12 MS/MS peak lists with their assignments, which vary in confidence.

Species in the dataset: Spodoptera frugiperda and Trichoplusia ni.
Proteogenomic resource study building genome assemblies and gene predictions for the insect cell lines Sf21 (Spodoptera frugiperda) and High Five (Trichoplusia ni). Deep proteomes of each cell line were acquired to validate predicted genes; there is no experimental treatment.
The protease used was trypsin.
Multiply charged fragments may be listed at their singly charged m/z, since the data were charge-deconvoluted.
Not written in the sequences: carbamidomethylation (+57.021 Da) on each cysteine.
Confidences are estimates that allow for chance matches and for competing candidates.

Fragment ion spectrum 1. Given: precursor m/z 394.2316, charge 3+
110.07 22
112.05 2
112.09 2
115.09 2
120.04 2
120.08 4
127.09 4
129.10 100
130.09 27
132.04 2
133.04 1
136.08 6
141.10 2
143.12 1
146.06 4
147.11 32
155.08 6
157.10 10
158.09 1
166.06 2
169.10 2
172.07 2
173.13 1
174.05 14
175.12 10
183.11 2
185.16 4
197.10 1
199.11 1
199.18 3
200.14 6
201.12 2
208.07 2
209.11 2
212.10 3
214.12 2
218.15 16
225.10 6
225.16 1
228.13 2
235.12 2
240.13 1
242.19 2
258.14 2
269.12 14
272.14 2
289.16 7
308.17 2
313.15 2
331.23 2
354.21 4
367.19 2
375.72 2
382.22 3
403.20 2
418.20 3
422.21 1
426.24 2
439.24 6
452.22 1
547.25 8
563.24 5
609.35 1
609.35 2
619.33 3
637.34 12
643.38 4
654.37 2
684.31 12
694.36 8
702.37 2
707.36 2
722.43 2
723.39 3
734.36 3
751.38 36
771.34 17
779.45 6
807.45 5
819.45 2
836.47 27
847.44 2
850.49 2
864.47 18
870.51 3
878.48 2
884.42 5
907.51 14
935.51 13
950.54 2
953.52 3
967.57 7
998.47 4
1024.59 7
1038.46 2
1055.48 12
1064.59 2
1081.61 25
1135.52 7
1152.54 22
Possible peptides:
- VGGPARPTNLAK (0.99)
PTMs: none; Chemical formula: C51H89N17O15; Theoretical neutral mass: 1179.6724 Da; Error: +0.5 ppm; Share of listed intensity explained: 39%
Interpreted peaks: R-17 immonium 112.09, a2 129.10, y1-17 130.09, y1 147.11, b2 157.10, y2-18 200.14, y2-17 201.12, int. GGP 212.10, b3 214.12, y2 218.15, int. PTN 313.15, y3 331.23, int. PTNL 426.24, int. PARPTN 637.34, y6 643.38, y8 870.51, y9-17 950.54, y9 967.57, y10 1024.59, y11-17 1064.59, y11 1081.61

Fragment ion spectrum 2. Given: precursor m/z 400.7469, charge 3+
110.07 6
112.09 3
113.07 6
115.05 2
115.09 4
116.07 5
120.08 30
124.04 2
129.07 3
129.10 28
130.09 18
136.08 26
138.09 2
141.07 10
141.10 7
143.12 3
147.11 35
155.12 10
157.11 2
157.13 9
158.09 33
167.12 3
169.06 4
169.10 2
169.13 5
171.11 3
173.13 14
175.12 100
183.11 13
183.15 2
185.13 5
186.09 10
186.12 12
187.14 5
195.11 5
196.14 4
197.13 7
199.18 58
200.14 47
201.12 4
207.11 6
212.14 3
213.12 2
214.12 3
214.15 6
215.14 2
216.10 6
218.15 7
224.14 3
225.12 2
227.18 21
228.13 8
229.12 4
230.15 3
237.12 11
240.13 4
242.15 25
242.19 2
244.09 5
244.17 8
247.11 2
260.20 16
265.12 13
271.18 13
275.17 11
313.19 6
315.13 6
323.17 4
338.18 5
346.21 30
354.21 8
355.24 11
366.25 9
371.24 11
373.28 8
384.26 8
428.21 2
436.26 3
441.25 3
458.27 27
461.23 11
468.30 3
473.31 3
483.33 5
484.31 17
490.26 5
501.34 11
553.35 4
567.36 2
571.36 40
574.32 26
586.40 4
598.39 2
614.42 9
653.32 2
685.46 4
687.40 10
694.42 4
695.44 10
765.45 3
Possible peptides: unidentified

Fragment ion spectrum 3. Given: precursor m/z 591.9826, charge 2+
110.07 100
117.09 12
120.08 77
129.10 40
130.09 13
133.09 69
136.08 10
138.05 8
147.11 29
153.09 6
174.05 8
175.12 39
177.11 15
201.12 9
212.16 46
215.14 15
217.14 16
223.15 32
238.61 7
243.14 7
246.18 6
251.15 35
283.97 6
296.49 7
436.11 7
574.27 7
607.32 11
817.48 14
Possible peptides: no confident match

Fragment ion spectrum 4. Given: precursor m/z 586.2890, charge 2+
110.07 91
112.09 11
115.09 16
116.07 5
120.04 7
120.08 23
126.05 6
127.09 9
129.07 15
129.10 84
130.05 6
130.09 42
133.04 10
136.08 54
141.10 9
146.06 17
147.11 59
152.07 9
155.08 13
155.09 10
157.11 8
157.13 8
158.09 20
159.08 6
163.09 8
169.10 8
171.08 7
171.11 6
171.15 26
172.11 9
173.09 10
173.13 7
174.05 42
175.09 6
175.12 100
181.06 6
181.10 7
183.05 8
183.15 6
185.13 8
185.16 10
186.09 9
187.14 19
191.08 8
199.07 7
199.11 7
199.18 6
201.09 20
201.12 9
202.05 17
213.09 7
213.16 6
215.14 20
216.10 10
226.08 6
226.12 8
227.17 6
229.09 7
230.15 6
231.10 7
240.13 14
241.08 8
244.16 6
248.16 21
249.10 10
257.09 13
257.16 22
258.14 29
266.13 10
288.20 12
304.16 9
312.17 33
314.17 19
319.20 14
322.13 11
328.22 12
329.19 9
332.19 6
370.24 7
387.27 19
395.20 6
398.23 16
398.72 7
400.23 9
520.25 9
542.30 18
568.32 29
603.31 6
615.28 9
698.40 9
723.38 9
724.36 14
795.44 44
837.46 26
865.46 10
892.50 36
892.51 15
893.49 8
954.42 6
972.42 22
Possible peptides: unknown

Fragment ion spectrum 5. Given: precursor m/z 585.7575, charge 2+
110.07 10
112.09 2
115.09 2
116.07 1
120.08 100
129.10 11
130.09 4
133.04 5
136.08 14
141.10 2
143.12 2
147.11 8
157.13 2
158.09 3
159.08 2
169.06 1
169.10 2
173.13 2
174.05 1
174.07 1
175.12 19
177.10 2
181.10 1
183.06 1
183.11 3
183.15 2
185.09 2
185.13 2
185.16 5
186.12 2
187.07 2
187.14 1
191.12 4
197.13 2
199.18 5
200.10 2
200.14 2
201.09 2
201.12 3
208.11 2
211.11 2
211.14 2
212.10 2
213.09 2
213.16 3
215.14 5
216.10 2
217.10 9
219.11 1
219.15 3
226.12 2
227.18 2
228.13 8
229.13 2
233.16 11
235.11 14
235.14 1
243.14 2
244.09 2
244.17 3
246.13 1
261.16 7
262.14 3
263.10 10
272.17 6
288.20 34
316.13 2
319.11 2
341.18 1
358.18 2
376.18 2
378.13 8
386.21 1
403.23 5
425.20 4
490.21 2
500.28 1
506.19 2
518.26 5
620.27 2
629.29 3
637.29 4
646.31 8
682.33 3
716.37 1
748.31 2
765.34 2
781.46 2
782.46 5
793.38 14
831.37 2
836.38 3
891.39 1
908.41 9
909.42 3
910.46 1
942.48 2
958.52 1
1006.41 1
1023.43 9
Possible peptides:
- DFNFDEDLR (0.40)
Interpreted peaks: R-17 immonium 112.09, F immonium 120.08, y1-17 158.09, y1 175.12, a2 235.11, b2 263.10, y2 288.20, y3-17 386.21, y3 403.23, int. NFDE 506.19, y5-18 629.29, y7-17 891.39, y7 908.41

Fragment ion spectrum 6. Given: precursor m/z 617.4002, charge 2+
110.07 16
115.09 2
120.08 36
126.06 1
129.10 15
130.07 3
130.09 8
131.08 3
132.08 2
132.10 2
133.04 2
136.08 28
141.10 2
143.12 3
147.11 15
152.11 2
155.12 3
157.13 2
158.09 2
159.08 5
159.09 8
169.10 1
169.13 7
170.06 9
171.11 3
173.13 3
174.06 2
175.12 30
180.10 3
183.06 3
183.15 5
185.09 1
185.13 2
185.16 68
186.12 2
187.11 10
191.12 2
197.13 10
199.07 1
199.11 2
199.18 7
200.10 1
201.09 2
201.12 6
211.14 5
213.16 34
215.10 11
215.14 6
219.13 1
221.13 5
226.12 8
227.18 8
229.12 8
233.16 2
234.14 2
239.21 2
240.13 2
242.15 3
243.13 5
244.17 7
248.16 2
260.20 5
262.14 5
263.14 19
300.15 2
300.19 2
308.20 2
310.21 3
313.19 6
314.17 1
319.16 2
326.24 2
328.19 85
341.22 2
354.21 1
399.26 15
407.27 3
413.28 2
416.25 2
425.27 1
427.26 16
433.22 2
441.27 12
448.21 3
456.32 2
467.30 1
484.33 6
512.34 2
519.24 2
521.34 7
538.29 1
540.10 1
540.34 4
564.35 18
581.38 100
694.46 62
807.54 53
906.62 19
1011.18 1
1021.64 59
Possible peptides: unassigned

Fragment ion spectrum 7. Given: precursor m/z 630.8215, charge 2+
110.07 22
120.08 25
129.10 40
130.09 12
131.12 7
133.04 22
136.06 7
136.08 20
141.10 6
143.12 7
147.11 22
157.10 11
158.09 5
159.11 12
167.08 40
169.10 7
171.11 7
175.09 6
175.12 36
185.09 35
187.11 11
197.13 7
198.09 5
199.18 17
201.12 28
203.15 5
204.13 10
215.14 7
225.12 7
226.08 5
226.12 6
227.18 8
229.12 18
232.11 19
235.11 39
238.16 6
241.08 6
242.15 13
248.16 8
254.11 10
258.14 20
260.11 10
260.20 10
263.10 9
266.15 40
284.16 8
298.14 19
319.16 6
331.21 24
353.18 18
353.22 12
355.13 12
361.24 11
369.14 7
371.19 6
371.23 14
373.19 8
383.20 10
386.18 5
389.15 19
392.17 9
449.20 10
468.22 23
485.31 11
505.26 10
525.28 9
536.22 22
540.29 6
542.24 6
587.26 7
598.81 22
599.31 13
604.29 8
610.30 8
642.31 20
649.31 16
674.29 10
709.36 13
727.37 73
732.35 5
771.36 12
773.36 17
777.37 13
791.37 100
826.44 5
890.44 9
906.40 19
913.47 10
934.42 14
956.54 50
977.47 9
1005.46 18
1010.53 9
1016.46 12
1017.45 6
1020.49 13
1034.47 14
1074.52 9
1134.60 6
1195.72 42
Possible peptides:
- ILQEQISGGCR (0.90)
PTMs: only the fixed ones; Chemical formula: C51H89N17O18S; Theoretical neutral mass: 1259.6292 Da; Error: -0.6 ppm; Share of listed intensity explained: 12%
Interpreted peaks: C(cam) immonium 133.04, y1-17 158.09, y1 175.12, a2 199.18, b2 227.18, y3 392.17, y4 449.20, y5 536.22, y6 649.31, y7 777.37, y9-18 1016.46, y9-17 1017.45, y9 1034.47

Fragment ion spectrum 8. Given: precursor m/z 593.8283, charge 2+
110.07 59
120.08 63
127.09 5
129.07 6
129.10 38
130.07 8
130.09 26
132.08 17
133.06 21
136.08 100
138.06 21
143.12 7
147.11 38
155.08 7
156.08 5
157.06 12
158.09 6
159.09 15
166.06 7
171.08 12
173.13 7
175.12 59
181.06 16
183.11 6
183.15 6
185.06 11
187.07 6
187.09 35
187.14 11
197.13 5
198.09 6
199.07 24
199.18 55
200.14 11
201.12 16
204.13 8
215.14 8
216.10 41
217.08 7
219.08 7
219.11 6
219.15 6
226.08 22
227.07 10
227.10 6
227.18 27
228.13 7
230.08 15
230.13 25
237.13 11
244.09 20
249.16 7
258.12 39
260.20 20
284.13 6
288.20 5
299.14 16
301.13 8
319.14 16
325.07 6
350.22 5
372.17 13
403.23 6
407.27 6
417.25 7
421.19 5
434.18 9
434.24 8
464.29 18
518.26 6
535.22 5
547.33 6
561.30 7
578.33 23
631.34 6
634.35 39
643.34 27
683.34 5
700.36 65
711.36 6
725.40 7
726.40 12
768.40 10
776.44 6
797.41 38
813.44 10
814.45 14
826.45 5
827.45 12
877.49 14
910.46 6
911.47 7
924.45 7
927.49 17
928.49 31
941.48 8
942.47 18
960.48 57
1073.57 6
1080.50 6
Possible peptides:
- LLYYSLTSAR (0.95)
PTMs: none; Chemical formula: C55H87N13O16; Theoretical neutral mass: 1185.6394 Da; Error: +2.3 ppm; Share of listed intensity explained: 25%
Interpreted peaks: Y immonium 136.08, y1-17 158.09, y1 175.12, a2 199.18, b2 227.18, y4 434.24, y6 634.35, y7 797.41, y8-18 942.47, y8 960.48, y9 1073.57

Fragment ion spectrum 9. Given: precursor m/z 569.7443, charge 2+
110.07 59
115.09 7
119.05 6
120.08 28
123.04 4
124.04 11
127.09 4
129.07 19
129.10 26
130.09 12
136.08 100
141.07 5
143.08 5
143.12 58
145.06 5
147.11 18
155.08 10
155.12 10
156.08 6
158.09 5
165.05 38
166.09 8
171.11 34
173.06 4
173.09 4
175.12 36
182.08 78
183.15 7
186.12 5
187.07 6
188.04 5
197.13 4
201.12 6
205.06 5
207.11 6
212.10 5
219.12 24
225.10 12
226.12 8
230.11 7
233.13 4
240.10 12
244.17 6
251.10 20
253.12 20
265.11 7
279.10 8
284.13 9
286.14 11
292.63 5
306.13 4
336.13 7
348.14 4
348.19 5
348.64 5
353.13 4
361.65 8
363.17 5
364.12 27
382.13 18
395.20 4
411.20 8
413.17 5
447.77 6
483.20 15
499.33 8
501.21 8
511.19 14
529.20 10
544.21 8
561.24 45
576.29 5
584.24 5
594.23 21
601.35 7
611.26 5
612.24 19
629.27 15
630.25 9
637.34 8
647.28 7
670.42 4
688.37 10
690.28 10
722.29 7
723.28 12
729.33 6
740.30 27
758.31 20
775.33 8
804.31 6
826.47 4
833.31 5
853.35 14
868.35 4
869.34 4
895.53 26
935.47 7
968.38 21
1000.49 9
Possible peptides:
- GIDYEPCER (0.80)
Interpreted peaks: Y immonium 136.08, a2 143.12, y1-17 158.09, b2 171.11, y1 175.12, b3 286.14, y4-17 544.21, y4 561.24, y5 690.28, y6 853.35, y7 968.38

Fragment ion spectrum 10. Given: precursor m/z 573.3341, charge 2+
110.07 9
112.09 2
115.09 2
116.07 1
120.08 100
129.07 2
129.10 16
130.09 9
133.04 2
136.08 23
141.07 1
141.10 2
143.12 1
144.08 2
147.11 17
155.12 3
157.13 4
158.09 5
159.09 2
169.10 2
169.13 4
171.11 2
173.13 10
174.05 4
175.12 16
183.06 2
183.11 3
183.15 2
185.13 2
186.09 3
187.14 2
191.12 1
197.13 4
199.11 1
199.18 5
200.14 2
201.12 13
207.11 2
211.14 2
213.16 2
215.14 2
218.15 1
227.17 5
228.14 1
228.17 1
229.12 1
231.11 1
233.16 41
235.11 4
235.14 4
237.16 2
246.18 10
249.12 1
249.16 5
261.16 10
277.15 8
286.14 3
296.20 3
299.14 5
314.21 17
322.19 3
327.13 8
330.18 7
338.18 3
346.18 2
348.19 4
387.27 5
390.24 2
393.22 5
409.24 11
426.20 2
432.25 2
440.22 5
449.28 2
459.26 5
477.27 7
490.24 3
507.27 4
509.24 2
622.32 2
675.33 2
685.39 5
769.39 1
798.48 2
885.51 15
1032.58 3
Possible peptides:
- LFSLLYYVK (0.95)
PTMs: none; Chemical formula: C59H88N10O13; Theoretical neutral mass: 1144.6532 Da; Error: +0.4 ppm; Share of listed intensity explained: 73%
Interpreted peaks: F immonium 120.08, y1-18 129.10, y1-17 130.09, Y immonium 136.08, y1 147.11, int. SL-28 173.13, int. SL-18 183.11, int. LL-28 199.18, int. SL 201.12, int. FS-28 207.11, int. LL 227.17, y2-18 228.17, a2 233.16, int. FS 235.11, y2 246.18, int. LY-28 249.16, b2 261.16, int. LY 277.15, int. SLL-18 296.20, int. YY-28 299.14, int. SLL 314.21, int. YY 327.13, b3-18 330.18, b3 348.19, int. LLY 390.24, y3 409.24, int. YYV 426.20, int. LYY 440.22, int. SLLY 477.27, y5 685.39, y6 798.48, y7 885.51, y8 1032.58

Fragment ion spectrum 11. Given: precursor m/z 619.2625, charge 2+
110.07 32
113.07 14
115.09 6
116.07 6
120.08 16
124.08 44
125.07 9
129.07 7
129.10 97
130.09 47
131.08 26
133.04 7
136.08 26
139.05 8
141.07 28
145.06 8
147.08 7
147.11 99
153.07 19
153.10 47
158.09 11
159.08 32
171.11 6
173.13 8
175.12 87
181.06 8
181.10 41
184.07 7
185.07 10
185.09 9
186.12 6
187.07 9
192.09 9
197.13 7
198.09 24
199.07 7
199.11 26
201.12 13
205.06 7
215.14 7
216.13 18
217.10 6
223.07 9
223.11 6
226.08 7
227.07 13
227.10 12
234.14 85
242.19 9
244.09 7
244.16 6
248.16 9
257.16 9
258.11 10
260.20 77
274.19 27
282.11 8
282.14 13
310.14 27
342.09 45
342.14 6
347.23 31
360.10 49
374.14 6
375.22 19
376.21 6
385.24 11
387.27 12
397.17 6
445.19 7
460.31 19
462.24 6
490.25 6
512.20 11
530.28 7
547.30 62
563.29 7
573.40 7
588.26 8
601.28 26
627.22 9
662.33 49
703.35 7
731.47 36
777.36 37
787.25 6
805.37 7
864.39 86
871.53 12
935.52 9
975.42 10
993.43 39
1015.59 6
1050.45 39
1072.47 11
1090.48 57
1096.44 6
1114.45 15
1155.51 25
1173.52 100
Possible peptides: no reliable match

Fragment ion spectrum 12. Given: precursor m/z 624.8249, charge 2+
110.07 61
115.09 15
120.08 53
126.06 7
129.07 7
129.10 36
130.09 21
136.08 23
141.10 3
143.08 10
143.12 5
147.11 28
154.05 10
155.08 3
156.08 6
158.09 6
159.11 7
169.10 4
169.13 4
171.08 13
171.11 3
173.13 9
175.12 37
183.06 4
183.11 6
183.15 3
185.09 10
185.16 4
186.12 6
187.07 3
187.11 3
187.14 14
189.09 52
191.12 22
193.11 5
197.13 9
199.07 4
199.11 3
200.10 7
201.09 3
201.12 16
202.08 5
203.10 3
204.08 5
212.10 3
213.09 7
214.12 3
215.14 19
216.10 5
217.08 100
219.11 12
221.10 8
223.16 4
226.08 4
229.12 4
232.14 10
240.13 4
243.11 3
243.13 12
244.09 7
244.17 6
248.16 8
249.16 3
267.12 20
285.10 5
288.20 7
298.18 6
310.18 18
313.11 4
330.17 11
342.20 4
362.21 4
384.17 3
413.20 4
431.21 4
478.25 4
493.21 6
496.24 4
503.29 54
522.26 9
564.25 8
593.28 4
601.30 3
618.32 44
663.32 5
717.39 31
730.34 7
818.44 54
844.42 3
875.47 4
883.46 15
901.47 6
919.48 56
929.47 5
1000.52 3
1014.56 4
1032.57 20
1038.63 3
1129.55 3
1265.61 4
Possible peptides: unidentified